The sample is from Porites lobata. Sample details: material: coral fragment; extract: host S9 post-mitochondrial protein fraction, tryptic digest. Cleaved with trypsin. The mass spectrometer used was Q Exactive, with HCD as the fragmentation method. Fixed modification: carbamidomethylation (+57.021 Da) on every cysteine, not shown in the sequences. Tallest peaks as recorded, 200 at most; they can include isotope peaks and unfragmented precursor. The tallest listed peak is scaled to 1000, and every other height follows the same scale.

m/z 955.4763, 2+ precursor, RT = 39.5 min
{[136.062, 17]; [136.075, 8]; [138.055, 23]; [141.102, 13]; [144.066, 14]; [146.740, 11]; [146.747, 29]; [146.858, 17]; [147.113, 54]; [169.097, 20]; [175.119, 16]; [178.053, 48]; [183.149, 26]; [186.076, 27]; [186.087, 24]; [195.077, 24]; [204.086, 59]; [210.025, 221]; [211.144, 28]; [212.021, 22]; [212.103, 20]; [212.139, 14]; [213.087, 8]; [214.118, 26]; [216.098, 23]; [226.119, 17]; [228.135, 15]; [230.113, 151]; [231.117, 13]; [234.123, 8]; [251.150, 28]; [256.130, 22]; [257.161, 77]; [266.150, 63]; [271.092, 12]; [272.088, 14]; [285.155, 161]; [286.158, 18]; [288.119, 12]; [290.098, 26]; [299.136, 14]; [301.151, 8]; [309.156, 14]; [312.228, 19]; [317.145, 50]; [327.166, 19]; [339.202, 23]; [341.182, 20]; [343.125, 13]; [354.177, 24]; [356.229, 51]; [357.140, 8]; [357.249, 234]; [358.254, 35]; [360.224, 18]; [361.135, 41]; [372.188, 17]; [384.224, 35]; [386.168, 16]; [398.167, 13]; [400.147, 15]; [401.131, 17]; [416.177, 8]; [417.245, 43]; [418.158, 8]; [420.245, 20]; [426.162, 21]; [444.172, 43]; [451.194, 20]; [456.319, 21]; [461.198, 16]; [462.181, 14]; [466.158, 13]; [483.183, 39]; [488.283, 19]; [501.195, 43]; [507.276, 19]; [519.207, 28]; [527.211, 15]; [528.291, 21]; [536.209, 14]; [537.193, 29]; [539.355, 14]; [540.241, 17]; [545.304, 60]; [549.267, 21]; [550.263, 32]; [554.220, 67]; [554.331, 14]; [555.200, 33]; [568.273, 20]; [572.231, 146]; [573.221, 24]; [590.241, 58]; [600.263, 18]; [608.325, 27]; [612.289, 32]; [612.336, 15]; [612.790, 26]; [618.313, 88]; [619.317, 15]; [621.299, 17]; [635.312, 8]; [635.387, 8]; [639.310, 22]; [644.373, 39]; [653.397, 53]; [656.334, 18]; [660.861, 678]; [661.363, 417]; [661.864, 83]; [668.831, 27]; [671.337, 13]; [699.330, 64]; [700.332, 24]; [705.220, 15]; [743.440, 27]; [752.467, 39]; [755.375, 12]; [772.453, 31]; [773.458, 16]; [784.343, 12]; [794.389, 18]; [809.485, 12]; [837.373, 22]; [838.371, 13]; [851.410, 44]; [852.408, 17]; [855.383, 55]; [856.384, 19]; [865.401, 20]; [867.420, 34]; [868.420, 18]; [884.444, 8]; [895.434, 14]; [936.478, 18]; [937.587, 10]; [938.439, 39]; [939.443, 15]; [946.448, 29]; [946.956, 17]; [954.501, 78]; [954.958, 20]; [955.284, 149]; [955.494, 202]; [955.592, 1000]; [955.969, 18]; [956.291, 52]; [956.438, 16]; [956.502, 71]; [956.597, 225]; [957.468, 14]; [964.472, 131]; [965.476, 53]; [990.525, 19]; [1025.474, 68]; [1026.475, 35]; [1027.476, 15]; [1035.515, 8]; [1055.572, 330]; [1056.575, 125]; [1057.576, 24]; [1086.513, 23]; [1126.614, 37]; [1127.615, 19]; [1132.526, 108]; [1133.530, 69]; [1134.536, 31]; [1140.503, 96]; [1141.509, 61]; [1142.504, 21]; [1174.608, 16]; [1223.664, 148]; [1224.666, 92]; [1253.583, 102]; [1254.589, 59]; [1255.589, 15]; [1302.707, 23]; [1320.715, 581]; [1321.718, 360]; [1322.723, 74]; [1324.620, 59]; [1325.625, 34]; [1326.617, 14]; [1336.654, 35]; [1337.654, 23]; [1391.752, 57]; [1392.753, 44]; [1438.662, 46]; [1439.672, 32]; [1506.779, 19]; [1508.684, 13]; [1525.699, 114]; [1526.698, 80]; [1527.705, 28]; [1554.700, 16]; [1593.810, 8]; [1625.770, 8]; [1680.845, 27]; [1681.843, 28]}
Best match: TQSSDAPPAPGESTQVPIK
How sure: 99%
Monoisotopic mass: 1908.9429 Da | Precursor error: -2.5 ppm | Backbone bonds with an ion: 12 of 18 | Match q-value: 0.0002 | From protein: PH domain-containing protein (PLOB_00000436, A0ABN8MN50) | Position in protein: 1261-1279 | Protein's organism: Porites lobata | Observed mass: 1908.938 Da | Residues whose order the peaks leave open: T1-Q2, P10-E12, S13-Q15, P17-I18
Peak labels: 147.11: y1 | 357.25: y3 | 456.32: y4 | 772.45: y7 | 1055.57: y10 | 528.29: y10(2+) | 1126.61: y11 | 1223.66: y12 | 612.34: y12(2+) | 1320.72: y13 | 660.86: y13(2+) | 1391.75: y14 | 1506.78: y15 | 1593.81: y16 | 1680.85: y17 | 230.11: b2 | 317.15: b3 | 519.21: b5 | 590.24: b6 | 784.34: b8 | 855.38: b9 | 1302.71: y13-18 | 212.10: b2-18 | 213.09: b2-17 | 299.14: b3-18 | 386.17: b4-18 | 501.20: b5-18 | 572.23: b6-18 | 573.22: b6-17 | 837.37: b9-18 | 141.10: int AP-28 | 169.10: int AP | 183.15: int PI-28 | 211.14: int PI | 216.10: int QS | 226.12: int APG | 228.14: int QV | 266.15: int APP | 272.09: int SSD-18 | 290.10: int SSD | 361.14: int SSDA | 418.16: int QSSD | 549.27: int PPAPGE | 600.26: int PGESTQ | 231.12: b2 M+1 | 358.25: y3 M+1 | 661.36: y13(2+) M+1 | 661.86: y13(2+) M+2 | 773.46: y7 M+1 | 838.37: b9-18 M+1 | 856.38: b9 M+1 | 1056.58: y10 M+1 | 1057.58: y10 M+2 | 1127.62: y11 M+1 | 1224.67: y12 M+1 | 1321.72: y13 M+1 | 1322.72: y13 M+2 | 1392.75: y14 M+1 | 1681.84: y17 M+1